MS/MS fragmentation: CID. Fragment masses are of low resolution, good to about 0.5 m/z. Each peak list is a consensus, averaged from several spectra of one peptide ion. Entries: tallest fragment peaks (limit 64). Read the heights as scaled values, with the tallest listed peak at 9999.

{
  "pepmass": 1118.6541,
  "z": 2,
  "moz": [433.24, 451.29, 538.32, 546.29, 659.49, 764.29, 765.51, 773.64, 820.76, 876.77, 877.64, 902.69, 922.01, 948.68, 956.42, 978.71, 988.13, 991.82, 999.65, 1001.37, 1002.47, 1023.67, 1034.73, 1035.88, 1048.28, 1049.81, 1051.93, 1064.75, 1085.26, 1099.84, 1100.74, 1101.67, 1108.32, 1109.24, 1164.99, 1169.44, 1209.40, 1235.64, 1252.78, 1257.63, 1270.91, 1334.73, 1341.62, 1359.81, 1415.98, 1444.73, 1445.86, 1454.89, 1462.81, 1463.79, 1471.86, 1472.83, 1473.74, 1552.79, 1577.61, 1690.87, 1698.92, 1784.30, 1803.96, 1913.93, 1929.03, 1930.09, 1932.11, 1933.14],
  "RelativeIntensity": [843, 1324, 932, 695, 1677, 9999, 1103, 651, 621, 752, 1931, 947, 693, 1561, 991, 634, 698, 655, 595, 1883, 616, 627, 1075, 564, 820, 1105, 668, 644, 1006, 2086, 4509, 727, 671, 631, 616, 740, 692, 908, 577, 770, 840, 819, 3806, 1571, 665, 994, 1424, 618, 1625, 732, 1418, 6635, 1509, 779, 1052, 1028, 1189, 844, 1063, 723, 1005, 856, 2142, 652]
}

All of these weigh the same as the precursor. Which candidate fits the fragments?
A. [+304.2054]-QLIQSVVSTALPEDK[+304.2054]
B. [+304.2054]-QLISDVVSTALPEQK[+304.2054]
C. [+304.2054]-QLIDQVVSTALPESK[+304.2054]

C, sequence [+304.2054]-QLIDQVVSTALPESK[+304.2054]. Matches among the b and y ions: 10 for A, 8 for B and 21 for C.

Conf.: near certain
Peak identities:
764.29	y4
1472.83	b11
1100.74	b7
1341.62	b10-H2O
877.64	y5
1001.37	b6
659.49	b3
1462.81	y11
1359.81	b10
948.68	y6
1473.74	b11 M+1
1445.86	y11-NH3
451.29	y1
1698.92	b13
1049.81	y7
1803.96	y14
1577.61	y12
1690.87	y13
1444.73	y11-H2O or a11
902.69	b5 or y14(2+)
538.32	y2
1235.64	y9
433.24	b1
1334.73	y10
1552.79	b12-NH3
1463.79	y11 M+1
1101.67	b7 M+1
546.29	b2
1454.89	b11-H2O
1002.47	b6 M+1